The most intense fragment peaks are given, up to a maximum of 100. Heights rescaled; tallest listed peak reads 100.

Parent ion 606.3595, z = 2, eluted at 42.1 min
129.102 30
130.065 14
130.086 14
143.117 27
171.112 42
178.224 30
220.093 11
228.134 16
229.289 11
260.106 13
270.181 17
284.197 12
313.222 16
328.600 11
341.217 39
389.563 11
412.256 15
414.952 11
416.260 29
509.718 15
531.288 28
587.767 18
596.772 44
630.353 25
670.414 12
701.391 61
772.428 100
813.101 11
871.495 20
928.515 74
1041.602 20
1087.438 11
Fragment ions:
143.117 → a2
171.112 → b2
228.134 → internal GVA
270.181 → internal VIG
284.197 → b3
313.222 → a4
341.217 → b4
416.260 → y4
531.288 → y5
630.353 → y6
701.391 → y7
772.428 → y8
871.495 → y9
928.515 → y10
1041.602 → y11
Match: AVIGVAAVDAGLR - 99%
PTMs: none
Formula: C53H94N16O16
Calculated monoisotopic mass: 1210.7034 Da
Error: +0.9 ppm
Bonds covered: 8 of 12
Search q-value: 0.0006
Source protein: DUF5652 domain-containing protein (MSMEI_1160, I7G386)
Protein positions: 15-27
Observed mass: 1210.704 Da
Stretches of unproven order: A1-V2, A10-R13

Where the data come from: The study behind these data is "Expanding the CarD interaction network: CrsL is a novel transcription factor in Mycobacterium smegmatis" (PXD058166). The sample is from Mycolicibacterium smegmatis. Sample conditions: material: cells; genotype: wild type (untagged); time: stationary phase (24 h); medium: Middlebrook 7H9 with 0.2% glycerol and 0.05% Tween 80; extract: anti-FLAG immunoprecipitation eluate. Digestion protease: trypsin. The instrument was Orbitrap Fusion Lumos, and the fragmentation method was HCD.